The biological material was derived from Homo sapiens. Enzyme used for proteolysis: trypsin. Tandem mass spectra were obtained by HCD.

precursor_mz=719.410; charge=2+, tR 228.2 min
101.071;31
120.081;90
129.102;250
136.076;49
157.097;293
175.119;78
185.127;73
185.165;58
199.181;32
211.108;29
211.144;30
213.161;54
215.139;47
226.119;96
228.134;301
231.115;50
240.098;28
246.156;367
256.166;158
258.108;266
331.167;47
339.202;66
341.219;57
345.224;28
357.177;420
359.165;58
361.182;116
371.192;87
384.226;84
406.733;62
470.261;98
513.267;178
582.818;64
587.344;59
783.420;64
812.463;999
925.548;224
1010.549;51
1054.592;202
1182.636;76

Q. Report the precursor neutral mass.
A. Multiplying (m/z − 1.00728) by 2 gives a neutral mass of 1436.805 Da.

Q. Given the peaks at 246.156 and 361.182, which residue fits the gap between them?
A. The separation is 115.026, consistent with aspartate (D) at residue mass 115.027.

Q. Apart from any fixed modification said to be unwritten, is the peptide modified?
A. Reportable modification: yes; carbamylation on the N-terminus.

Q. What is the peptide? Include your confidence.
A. (carb)-IVQELPQLLDAR (99%)

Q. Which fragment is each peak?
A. immonium Q at 101.07; a1+ at 129.10; b1+ at 157.10; y1+ at 175.12; int LP at 211.14; int PQ at 226.12; int VQ at 228.13; int QE-H2O at 240.10; y2+ at 246.16; b2+ at 256.17; int QE at 258.11; int LPQ at 339.20; int VQE at 357.18; y3+ at 361.18; int QEL at 371.19; b3+ at 384.23; y7++ at 406.73; int VQEL at 470.26; b4+ at 513.27; y10-H2O++ at 582.82; y7+ at 812.46; y8+ at 925.55; y9+ at 1054.59

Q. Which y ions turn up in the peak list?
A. y1, y2, y3, y7, y8 and y9.

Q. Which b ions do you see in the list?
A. b1, b2, b3 and b4.